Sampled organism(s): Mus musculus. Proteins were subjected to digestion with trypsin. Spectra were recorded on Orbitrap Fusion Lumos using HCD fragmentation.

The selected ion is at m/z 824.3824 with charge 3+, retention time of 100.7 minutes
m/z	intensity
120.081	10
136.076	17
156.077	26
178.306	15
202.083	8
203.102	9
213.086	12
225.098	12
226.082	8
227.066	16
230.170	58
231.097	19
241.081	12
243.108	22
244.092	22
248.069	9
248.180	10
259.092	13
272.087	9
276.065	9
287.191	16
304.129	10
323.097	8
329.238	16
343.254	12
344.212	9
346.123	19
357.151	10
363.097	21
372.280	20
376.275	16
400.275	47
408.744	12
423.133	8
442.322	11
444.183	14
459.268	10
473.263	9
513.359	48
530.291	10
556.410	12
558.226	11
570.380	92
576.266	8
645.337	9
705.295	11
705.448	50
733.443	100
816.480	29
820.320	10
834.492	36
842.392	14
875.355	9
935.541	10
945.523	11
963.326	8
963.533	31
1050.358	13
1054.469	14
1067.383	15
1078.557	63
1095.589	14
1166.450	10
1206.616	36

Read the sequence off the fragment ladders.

Precursor m/z 824.3824, charge 3+, neutral mass 2470.125 Da.

y series, read from the C-terminus, starting from water plus a proton (19.018):
y1 156.077: +137.059 = H
y2 243.108: +87.031 = S
y3 357.151: +114.043 = N
y4 444.183: +87.032 = S
y5 558.226: +114.043 = N
y6 705.295: +147.069 = F
y7 820.320: +115.025 = D
y9 1067.383: +247.063 = a gap that could be C(+57.02) + S
y10 1166.450: +99.067 = V
Going from the last y ion to the whole peptide (MH+): 1304.68 = a gap that this step does not resolve

b series from the N-terminal end, starting value H+ (1.007):
b1 287.191: +286.184 = G with the terminal +229.16
b2 400.275: +113.084 = L/I
b3 513.359: +113.084 = L/I
b4 570.380: +57.021 = G
b5 733.443: +163.063 = Y
b6 834.492: +101.049 = T
b7 963.533: +129.041 = E
b8 1078.557: +115.024 = D
b9 1206.616: +128.059 = Q

b 1206.616 plus y 1166.450 differs from the neutral mass plus two protons by 99.07 = V

These steps get as far as [TMT6plex]-GLLGYTEDQVV<247.063>DFNSNSH, leaving the gaps open. L = Leu or Ile.

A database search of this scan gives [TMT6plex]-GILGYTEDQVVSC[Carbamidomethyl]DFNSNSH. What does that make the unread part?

SC[Carbamidomethyl] accounts for the 247.063 gap (calc. 247.063).
The peptide's calculated mass is 2470.127 Da.

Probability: 99%
What each peak is:
y1 156.077
y2 243.108
y3 357.151
y4 444.183
y5 558.226
y6 705.295
y7 820.320
y9 1067.383
y10 1166.450
b1 287.191
b2 400.275
b3 513.359
b4 570.380
b5 733.443
b6 834.492
b7 963.533
b8 1078.557
b9 1206.616
y2-H2O 225.098
y8-NH3 963.326
y9-NH3 1050.358
b6-H2O 816.480
b7-H2O 945.523
a2 372.280
a5 705.448
a7 935.541
int. NS 202.083
int. TE-CO 203.102
int. TE-H2O 213.086
int. TE 231.097
int. DQ 244.092
int. SC[Carbamidomethyl] 248.069
int. C[Carbamidomethyl]D 276.065
int. TED 346.123
int. SC[Carbamidomethyl]D 363.097
int. C[Carbamidomethyl]DF 423.133
immonium F 120.081
immonium Y 136.076
cleaved tag 230.170